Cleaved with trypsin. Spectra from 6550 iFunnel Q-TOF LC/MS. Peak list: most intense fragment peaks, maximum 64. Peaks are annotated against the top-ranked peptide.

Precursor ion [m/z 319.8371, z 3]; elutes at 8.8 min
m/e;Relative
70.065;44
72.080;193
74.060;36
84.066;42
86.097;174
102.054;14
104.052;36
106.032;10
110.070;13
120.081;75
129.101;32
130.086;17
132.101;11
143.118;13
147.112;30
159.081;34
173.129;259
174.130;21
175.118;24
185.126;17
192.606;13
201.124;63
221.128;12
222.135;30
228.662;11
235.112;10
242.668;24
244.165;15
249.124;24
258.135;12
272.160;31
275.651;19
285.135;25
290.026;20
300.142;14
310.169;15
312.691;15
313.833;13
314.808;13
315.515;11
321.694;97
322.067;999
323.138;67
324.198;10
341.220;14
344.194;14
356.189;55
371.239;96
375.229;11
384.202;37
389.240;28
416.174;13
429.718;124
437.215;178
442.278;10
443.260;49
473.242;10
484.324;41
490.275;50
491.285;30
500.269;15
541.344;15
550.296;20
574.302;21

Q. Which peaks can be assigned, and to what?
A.
mz,ion
147.112,y1+ +K
74.060,y1++
443.260,y4+ +PAQ
222.135,y4++
574.302,y5+ +M
356.189,y6++ +H
429.718,y7++ +F
384.202,b3+ +VFH
192.606,b3++
129.101,y1-H2O+
130.086,y1-NH3+
249.124,b4-H2O++
313.833,precursor-H2O+++
416.174,FHM internal
70.065,Imm-P
72.080,Imm-V
104.052,Imm-M
110.070,Imm-H
120.081,Imm-F

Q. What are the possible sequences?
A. {"VFHMPAQK": "99%"}

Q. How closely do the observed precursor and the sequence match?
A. Compared with the calculated m/z (319.8373), the error amounts to -0.8 ppm.

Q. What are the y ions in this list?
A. y1, y4, y5, y6 and y7.

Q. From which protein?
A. Uncharacterized protein (MEALZ_0105, G4SUI3), residues 102 to 109.